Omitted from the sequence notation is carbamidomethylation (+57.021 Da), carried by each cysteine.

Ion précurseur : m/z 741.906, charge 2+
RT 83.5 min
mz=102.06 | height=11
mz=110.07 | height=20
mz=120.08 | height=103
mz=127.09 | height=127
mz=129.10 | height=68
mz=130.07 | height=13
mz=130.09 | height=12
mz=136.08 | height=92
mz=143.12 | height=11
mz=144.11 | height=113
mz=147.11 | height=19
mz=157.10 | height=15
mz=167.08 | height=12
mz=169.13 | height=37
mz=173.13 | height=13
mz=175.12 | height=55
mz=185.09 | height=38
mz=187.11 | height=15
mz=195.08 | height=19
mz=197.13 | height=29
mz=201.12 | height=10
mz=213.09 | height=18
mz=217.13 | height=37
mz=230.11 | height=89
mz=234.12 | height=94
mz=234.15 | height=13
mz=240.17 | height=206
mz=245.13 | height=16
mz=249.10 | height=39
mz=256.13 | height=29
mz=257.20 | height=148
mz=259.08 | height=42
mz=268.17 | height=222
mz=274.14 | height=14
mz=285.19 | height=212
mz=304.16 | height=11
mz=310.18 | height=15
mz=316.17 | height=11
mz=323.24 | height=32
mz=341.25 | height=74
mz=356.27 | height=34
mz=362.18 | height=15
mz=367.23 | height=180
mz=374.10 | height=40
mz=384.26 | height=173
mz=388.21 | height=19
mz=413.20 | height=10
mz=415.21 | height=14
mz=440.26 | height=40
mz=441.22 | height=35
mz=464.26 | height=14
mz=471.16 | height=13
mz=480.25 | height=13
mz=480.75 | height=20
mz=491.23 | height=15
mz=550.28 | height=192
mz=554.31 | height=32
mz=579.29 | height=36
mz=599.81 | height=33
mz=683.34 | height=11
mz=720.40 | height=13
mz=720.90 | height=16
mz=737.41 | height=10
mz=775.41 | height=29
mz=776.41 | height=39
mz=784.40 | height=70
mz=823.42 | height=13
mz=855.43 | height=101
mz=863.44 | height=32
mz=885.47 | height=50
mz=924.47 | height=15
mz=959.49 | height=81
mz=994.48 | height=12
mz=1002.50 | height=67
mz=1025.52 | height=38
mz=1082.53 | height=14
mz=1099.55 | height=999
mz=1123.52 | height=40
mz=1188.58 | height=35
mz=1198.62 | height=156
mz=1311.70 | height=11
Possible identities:
* [Carbamyl]-KLVPFATELHER (99%)
Mods: carbamylation on the N-terminus | Elemental formula: C67H107N19O19 | Monoisotopic mass: 1481.7991 Da | Neutral mass: 1481.797 Da
Identified fragments: 102.06 (imm. E), 110.07 (imm. H), 120.08 (imm. F), 144.11 (a1), 169.13 (internal-VP-CO), 175.12 (y1), 197.13 (internal-VP), 217.13 (internal-PF-CO), 245.13 (internal-PF), 257.20 (a2), 268.17 (b2-NH3), 285.19 (b2), 304.16 (y2), 316.17 (internal-PFA), 356.27 (a3), 367.23 (b3-NH3), 384.26 (b3), 441.22 (y3), 550.28 (y9 2+), 554.31 (y4), 599.81 (y10 2+), 683.34 (y5), 784.40 (y6), 855.43 (y7), 1002.50 (y8), 1082.53 (y9-NH3), 1099.55 (y9), 1198.62 (y10), 1311.70 (y11)

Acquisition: Organism of origin: Homo sapiens. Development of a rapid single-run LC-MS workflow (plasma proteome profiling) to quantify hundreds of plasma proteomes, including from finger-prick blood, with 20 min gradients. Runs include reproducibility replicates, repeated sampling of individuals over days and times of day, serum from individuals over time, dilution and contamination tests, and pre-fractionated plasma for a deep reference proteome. The enzyme used for digestion was trypsin. Fragmented by HCD.